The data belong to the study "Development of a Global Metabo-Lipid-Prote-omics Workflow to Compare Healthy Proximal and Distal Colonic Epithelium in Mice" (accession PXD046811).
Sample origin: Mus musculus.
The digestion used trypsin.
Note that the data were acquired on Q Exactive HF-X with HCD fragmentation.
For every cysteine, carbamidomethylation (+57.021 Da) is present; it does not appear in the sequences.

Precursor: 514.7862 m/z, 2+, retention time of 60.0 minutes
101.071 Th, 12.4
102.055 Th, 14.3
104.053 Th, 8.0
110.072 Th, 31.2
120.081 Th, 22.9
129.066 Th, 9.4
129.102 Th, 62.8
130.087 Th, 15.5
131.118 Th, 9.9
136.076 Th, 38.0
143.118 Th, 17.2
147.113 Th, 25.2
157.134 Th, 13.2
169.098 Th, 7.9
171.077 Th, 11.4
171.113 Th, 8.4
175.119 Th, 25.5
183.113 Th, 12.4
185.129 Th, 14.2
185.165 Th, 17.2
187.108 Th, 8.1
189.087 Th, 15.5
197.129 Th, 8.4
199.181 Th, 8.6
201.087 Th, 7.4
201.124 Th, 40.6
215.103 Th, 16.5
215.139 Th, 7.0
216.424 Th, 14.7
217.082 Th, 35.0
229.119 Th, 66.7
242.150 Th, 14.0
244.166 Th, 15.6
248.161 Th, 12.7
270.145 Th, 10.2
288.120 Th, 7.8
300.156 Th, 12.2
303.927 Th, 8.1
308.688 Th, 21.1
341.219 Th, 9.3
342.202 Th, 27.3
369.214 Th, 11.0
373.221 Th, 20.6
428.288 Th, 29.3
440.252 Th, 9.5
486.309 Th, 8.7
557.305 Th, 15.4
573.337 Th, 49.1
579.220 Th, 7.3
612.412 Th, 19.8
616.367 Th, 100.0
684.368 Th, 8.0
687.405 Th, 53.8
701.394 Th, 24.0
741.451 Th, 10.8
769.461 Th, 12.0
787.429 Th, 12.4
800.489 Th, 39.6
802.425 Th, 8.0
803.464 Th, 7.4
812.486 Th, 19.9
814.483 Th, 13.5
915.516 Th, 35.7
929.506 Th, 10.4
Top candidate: TDAEALPALK (fairly high)
Error: +2.8 ppm
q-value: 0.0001
Species: Mus musculus
Stretches of unproven order: T1-D2, A5-L6, P7-L9
Ion assignments: y1 147.11; y4 428.29; y6 612.41; y7 741.45; y8 812.49; b2 217.08; b3 288.12; y1-H2O 129.10; y1-NH3 130.09; a2 189.09; Imm-E 102.06